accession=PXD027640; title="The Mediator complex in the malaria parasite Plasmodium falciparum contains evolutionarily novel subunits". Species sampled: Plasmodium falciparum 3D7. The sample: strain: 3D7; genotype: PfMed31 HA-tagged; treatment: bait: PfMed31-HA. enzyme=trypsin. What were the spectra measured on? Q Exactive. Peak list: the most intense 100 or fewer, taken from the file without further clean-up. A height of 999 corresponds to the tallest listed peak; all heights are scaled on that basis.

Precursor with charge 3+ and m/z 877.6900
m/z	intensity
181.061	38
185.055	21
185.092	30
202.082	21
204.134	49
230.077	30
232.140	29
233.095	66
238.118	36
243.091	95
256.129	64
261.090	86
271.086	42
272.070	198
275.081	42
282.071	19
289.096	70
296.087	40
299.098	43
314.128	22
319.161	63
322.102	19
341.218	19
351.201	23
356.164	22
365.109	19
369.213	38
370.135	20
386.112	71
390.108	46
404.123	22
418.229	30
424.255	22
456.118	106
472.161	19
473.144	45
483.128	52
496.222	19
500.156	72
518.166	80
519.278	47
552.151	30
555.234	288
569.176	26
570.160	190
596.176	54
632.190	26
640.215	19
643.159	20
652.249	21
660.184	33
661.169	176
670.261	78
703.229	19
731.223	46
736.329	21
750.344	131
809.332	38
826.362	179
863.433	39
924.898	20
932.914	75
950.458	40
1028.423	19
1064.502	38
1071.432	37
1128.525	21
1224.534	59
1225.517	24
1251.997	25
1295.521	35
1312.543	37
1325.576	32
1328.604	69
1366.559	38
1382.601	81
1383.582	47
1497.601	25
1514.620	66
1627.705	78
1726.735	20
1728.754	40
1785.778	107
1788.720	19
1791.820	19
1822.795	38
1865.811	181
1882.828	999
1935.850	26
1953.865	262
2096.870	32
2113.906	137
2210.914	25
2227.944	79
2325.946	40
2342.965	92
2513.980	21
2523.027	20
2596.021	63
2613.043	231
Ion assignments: 232.140 y2 +GR, 555.234 y4 +YC[+57.0215], 670.261 y5 +D, 826.362 y6 +R, 1225.517 y9 +HFD, 1312.543 y10 +S, 1383.582 y11 +A, 1514.620 y12 +M, 1627.705 y13 +L, 1728.754 y14 +T, 1785.778 y15 +G, 1882.828 y16 +P, 1953.865 y17 +A, 2113.906 y18 +C[+57.0215], 2227.944 y19 +N, 2342.965 y20 +D, 1251.997 y21(2+) +C[+57.0215], 289.096 b2 +QC[+57.0215], 404.123 b3 +D, 518.166 b4 +N, 652.249 y5-18, 809.332 y6-17, 1071.432 y8-17, 1295.521 y10-17, 1366.559 y11-17, 1497.601 y12-17, 1865.811 y16-17, 932.914 y16-18(2+), 1935.850 y17-18, 2096.870 y18-17, 2210.914 y19-17, 2325.946 y20-17, 271.086 b2-18, 272.070 b2-17, 386.112 b3-18, 500.156 b4-18, 660.184 b5-18, 661.169 b5-17, 731.223 b6-18, 202.082 DN-28 internal, 230.077 DN internal, 238.118 PGT-18 internal, 256.129 PGT internal, 275.081 NC[+57.0215] internal, 369.213 PGTL internal, 390.108 C[+57.0215]DN internal
Proposed sequence: QC[+57.0215]DNC[+57.0215]APGTLMASHFDRDYC[+57.0215]GR, very strong
PTMs: carbamidomethylation on C2, carbamidomethylation on C5 and carbamidomethylation on C20; Formula: C105H159N35O37S4; Precursor mass error: -1.4 ppm; Explained intensity: 64%; Bonds covered: 17 of 21; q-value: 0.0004; Protein's organism: Plasmodium falciparum; Observed mass: 2630.048 Da